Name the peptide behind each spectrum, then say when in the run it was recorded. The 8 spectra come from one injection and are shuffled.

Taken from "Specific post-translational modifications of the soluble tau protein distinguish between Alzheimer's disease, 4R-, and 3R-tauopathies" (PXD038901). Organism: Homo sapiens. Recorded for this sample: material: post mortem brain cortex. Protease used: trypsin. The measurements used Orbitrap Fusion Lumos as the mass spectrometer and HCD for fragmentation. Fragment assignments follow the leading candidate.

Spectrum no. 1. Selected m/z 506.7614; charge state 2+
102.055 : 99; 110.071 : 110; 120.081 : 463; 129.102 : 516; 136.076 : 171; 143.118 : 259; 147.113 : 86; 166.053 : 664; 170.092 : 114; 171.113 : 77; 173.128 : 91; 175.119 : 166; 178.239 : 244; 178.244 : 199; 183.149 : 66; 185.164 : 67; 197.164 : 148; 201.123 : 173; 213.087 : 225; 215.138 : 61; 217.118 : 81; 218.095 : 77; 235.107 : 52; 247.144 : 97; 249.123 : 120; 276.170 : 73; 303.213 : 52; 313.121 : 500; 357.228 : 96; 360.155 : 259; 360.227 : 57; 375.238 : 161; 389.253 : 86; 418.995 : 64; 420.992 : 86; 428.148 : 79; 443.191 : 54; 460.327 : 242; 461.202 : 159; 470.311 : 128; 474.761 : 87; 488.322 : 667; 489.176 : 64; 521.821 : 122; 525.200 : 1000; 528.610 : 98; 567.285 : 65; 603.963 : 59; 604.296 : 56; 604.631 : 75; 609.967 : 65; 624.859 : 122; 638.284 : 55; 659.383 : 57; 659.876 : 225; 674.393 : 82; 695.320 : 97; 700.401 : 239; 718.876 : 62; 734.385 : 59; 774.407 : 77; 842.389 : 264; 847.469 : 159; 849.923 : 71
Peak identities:
  525.200 y(4)
  488.322 b(4)
  166.053 y(1)
  313.121 y(2)
  120.081 immonium F
  360.155 internal-PDF
  460.327 a(4)
  700.401 b(6)
  213.087 internal-PD
  375.238 b(3)
  847.469 b(7)
  461.202 y(4)-CH4SO
  470.311 b(4)-H2O
  249.123 y(2)-CH4SO
  102.055 y(1)-CH4SO
  247.144 internal-FV
  357.228 b(3)-H2O
  474.761 precursor-CH4SO++
  428.148 y(3)
  276.170 b(2)
  360.227 internal-FVI
  638.284 y(5)
Best match: KFVIPDFM[+15.9949], 0.99
tR = 44.1 min

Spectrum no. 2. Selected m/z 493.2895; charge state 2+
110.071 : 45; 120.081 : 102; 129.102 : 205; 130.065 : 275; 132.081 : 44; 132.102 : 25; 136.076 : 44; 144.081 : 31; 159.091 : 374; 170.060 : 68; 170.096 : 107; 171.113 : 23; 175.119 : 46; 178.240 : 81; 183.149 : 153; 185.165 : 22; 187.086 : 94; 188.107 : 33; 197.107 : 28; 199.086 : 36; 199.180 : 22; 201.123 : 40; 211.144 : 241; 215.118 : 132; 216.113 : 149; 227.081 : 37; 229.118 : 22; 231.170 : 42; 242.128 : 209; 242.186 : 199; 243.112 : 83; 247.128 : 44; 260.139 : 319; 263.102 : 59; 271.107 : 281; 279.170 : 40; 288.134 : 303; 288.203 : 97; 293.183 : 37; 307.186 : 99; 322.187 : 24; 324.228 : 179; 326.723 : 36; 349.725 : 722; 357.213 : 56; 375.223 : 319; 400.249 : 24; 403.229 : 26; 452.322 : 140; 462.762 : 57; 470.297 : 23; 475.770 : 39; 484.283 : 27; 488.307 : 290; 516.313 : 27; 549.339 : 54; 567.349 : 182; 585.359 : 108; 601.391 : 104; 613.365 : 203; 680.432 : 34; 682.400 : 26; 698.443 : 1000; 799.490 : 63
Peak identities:
  698.443 y(6)
  349.725 y(6)++
  159.091 immonium W
  375.223 y(3)
  260.139 a(2)
  288.134 b(2)
  488.307 y(4)
  211.144 internal-PI
  242.186 internal-IK
  567.349 internal-PIIKD
  324.228 internal-PII
  183.149 internal-PI-CO
  452.322 internal-PIIK
  601.391 y(5)
  799.490 y(7)
  357.213 y(3)-H2O
  247.128 y(2)
  680.432 y(6)-H2O
  484.283 precursor-H2O++
  132.102 y(1)
  400.249 y(7)++
  470.297 y(4)-H2O
  229.118 y(2)-H2O
Best match: WTPIIKDI, 0.99
tR = 40.4 min

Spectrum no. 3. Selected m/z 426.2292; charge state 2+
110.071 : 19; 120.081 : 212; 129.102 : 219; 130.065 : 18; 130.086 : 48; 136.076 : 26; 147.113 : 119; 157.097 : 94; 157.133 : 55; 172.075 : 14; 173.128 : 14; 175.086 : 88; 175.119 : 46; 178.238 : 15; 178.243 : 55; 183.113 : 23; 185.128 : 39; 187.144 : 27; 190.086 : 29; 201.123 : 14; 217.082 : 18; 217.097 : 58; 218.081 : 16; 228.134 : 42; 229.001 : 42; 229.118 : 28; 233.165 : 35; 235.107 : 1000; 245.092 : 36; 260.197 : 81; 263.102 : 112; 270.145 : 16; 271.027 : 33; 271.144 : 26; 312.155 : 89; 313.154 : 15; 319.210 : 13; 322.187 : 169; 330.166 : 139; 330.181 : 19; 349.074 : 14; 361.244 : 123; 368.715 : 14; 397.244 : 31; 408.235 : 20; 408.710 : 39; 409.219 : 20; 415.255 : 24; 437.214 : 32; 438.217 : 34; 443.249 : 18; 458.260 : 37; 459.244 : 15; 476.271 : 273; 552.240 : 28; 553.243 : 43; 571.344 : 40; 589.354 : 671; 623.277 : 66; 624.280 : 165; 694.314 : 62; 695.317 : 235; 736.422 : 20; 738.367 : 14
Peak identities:
  235.107 a(2)
  589.354 y(5)
  476.271 y(4)
  129.102 y(1)-H2O
  120.081 immonium F
  330.166 internal-LDT
  361.244 y(3)
  147.113 y(1)
  263.102 b(2)
  312.155 internal-LDT-H2O
  260.197 y(2)
  130.086 y(1)-NH3
  571.344 y(5)-H2O
  458.260 y(4)-H2O
  245.092 b(2)-H2O
  229.118 internal-LD
  736.422 y(6)
  217.082 internal-DT
  443.249 internal-LDTI
  459.244 y(4)-NH3
  201.123 internal-LD-CO
  368.715 y(6)++
Best match: DFLDTIK, 0.99
tR = 37.6 min

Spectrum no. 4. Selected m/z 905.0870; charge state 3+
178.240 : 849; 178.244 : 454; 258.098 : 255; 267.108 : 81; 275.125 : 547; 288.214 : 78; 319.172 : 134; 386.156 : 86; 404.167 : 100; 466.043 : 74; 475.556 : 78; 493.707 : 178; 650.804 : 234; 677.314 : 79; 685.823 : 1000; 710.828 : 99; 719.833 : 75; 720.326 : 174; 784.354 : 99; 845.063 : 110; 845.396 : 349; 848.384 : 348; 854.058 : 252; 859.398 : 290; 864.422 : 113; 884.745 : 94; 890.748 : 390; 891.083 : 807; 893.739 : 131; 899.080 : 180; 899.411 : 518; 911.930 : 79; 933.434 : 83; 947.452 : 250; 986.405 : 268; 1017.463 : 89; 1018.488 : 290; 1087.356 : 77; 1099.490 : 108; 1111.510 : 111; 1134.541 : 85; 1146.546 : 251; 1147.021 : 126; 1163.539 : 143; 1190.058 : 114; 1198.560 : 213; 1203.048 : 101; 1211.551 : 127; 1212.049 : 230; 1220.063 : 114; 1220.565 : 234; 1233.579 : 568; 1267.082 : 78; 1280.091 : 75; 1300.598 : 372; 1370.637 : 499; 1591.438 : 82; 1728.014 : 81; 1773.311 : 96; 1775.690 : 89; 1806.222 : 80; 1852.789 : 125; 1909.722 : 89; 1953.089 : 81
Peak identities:
  685.823 y(13)++
  1233.579 y(12)
  275.125 b(2)
  899.411 precursor-NH3+++
  1370.637 y(13)
  848.384 y(8)
  859.398 y(24)+++
  1018.488 y(10)
  986.405 b(9)
  1146.546 y(11)
  947.452 y(9)
  1220.565 y(23)++ isotope
  1212.049 y(23)-NH3++ isotope
  899.080 precursor-H2O+++
  493.707 b(9)++
  720.326 y(7)
  319.172 y(3)
  1211.551 y(23)-NH3++
  1147.021 y(22)-NH3++
  1220.063 y(23)++
  864.422 y(16)++
  1111.510 y(21)-NH3++
  1099.490 b(10)
  404.167 b(3)
  784.354 b(14)++
  1017.463 b(19)-NH3++
  386.156 b(3)-H2O
  933.434 b(17)++
  267.108 internal-HE
  677.314 y(13)-NH3++
  1280.091 y(24)-NH3++
Best match: HHEASTHADISR[+0.9840]HSQAVQGQSEGSR, 0.90
tR = 15.2 min

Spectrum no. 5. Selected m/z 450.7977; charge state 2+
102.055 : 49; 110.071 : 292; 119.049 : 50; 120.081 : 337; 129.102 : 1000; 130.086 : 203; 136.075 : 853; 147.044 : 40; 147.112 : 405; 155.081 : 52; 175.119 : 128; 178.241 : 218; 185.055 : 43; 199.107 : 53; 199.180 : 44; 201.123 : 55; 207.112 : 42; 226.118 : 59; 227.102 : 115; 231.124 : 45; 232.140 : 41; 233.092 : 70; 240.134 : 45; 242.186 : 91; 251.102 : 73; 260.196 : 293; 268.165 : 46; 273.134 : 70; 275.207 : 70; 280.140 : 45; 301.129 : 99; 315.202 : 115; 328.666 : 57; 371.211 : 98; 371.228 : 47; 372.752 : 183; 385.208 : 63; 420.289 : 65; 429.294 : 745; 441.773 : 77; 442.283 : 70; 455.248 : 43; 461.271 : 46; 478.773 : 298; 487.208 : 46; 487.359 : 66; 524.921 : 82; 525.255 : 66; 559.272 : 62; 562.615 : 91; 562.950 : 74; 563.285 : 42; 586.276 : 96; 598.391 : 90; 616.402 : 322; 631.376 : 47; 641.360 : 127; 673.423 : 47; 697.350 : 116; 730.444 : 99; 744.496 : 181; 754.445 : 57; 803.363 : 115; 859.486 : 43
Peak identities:
  129.102 a(1)
  147.112 y(1)
  616.402 y(5)
  130.086 y(1)-NH3
  372.752 y(6)++
  744.496 y(6)
  598.391 y(5)-H2O
  275.207 y(2)
  442.283 precursor-NH3++
  487.359 y(4)
  102.055 immonium E
  371.228 internal-KEI
  268.165 b(2)-NH3
Best match: [+43.0058]-IKEIVKK, 0.90
tR = 20.5 min

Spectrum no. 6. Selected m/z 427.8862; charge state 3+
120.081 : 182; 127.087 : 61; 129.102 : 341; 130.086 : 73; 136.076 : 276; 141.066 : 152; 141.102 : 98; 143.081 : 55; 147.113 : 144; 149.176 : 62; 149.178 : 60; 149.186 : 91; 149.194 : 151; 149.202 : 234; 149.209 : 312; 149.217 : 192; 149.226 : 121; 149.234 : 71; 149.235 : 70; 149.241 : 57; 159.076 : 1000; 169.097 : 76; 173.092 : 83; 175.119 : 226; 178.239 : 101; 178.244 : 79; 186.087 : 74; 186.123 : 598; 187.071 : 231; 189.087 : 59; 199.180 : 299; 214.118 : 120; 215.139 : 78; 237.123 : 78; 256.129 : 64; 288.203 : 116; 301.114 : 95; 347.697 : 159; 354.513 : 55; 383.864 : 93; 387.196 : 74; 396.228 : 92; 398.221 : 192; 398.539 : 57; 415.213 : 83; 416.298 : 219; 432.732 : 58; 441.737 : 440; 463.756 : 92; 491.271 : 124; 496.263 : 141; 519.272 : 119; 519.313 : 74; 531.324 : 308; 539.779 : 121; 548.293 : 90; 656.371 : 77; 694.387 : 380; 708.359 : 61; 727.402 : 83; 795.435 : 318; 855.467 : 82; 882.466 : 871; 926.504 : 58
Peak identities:
  159.076 a(2)
  882.466 y(7)
  186.123 internal-NV-CO
  441.737 y(7)++
  694.387 y(5)
  795.435 y(6)
  531.324 y(4)
  136.076 immonium Y
  187.071 b(2)
  175.119 y(1)
  416.298 y(3)
  398.221 y(6)++
  347.697 y(5)++
  491.271 y(8)++
  539.779 y(9)-NH3++
  214.118 internal-NV
  288.203 y(2)
  301.114 b(3)
  548.293 y(9)++
  186.087 internal-AN
  189.087 internal-ST
  432.732 y(7)-H2O++
Best match: DANVSTYDKIR, 0.99
tR = 22.1 min

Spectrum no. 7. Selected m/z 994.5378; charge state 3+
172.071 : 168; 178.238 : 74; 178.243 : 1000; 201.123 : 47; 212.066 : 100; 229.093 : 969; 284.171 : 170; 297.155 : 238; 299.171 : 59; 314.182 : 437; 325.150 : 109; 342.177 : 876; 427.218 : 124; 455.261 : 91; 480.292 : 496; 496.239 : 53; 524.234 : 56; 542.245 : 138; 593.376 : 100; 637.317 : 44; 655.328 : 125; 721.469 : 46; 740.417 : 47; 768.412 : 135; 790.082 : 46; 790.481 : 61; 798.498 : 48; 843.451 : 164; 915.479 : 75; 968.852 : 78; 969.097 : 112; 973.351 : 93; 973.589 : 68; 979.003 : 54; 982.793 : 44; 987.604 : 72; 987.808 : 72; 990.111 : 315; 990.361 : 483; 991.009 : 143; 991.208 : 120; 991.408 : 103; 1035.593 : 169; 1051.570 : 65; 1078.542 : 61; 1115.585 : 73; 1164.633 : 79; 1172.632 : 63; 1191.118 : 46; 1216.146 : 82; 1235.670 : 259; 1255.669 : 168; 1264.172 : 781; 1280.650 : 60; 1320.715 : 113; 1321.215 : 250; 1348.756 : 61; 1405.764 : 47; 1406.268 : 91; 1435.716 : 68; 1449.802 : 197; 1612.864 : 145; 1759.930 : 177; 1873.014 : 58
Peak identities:
  229.093 b(2)
  342.177 b(3)
  1264.172 y(22)++
  480.292 y(4)
  314.182 a(3)
  1235.670 y(11)
  1321.215 y(23)++ isotope
  1449.802 y(13)
  1759.930 y(15)
  284.171 y(2)
  1035.593 y(9)
  172.071 b(1)
  1255.669 y(22)-NH3++
  1612.864 y(14)
  542.245 internal-PSLED
  655.328 internal-PSLEDL
  427.218 internal-PSLE
  1320.715 y(23)++
  325.150 b(3)-NH3
  593.376 y(5)
  212.066 b(2)-NH3
  1406.268 y(25)++ isotope
  455.261 b(4)
  1164.633 y(10)
  1115.585 y(19)++
  1348.756 y(12)
  1873.014 y(16)
  1405.764 y(25)++
  201.123 internal-SL
  721.469 y(6)
Best match: [+43.0058]-QGLLPSLEDLLFYTIAEGQEKIPVHK, 0.90
tR = 61.2 min

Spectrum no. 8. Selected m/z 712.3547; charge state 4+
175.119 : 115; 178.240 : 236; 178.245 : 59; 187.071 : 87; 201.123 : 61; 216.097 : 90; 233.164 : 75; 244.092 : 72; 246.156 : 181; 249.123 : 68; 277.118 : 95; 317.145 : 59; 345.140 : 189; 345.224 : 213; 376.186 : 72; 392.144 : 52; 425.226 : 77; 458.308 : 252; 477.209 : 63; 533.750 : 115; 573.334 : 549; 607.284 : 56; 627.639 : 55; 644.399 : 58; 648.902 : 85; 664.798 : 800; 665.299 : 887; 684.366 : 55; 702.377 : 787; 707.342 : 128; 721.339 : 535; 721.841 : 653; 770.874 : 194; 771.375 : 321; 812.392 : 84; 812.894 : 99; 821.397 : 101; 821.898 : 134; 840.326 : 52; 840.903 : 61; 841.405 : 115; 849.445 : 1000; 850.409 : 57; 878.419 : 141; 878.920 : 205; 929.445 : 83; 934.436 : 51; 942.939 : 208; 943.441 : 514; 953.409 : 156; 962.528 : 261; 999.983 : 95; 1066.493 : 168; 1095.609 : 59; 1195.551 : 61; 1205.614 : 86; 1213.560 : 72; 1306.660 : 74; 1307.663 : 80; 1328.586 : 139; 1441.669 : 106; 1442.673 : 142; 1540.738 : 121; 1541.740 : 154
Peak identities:
  849.445 y(7)
  665.299 b(11)++ isotope
  664.798 b(11)++
  702.377 y(6)
  721.841 b(12)++ isotope
  573.334 y(5)
  721.339 b(12)++
  771.375 b(13)++ isotope
  962.528 y(8)
  458.308 y(4)
  345.224 y(3)
  942.939 b(17)++
  878.920 b(16)++ isotope
  770.874 b(13)++
  345.140 internal-TGGE
  246.156 y(2)
  1066.493 b(9)
  953.409 b(8)
  1541.740 b(13) isotope
  1442.673 b(12) isotope
  878.419 b(16)++
  1328.586 b(11)
  821.898 b(14)++ isotope
  1540.738 b(13)
  175.119 y(1)
  533.750 b(9)++
  841.405 b(15)-H2O++ isotope
  1441.669 b(12)
  821.397 b(14)++
  812.894 b(14)-H2O++ isotope
  277.118 internal-FE
  216.097 internal-TGG
  187.071 internal-EG
  1205.614 y(11)
  812.392 b(14)-H2O++
  1307.663 y(12) isotope
  425.226 y(7)++
  1306.660 y(12)
  1213.560 b(10)
  376.186 internal-IFD
  244.092 internal-GGE
  249.123 internal-FE-CO
  477.209 b(8)++
  1195.551 b(10)-H2O
  201.123 internal-VT
  840.903 b(15)-H2O++
  607.284 b(10)++
  684.366 y(6)-H2O
  392.144 internal-FED
  840.326 b(7)
Best match: SEEGHHYLIFDLVTGGELFEDIVAR, 0.99
tR = 55.9 min